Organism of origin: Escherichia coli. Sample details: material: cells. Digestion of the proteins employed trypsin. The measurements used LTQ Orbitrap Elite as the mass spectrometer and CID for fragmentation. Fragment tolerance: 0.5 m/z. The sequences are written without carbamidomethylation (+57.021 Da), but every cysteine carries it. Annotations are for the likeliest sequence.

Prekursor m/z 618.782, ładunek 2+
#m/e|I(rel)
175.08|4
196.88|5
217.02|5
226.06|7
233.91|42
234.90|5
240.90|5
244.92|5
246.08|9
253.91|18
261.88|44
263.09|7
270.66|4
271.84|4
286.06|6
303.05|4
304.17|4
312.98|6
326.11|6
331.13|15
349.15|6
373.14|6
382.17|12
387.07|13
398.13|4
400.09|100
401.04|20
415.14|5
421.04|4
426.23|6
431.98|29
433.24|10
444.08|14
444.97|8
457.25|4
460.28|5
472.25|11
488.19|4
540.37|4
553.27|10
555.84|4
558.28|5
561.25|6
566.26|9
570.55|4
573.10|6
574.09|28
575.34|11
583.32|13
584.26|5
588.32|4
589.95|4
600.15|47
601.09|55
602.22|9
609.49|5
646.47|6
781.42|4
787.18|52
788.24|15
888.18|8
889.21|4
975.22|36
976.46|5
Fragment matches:
| m/z | ion |
|---|---|
| 175.08 | y1 |
| 561.25 | y4 |
| 787.18 | y6 |
| 888.18 | y7 |
| 975.22 | y8 |
| 261.88 | b2 |
| 349.15 | b3 |
| 286.06 | y2-H2O |
| 244.92 | b2-NH3 |
| 331.13 | b3-H2O |
| 233.91 | a2 |
| 431.98 | y3 or b4-H2O |
| 788.24 | y6 isotope |
| 889.21 | y7 isotope |
Best candidate: NFSTPEEQER, secure, 99%
PTMs: none; Molecular formula: C51H77N15O21; Calculated monoisotopic mass: 1235.5418 Da; Backbone bonds with an ion: 5 of 9; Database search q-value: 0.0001; Protein match: 3'-5' ssDNA/RNA exonuclease TatD (tatD, P27859); Taxon: Escherichia coli; Stretches of unproven order: N1-F2, P5-E6, E7-E9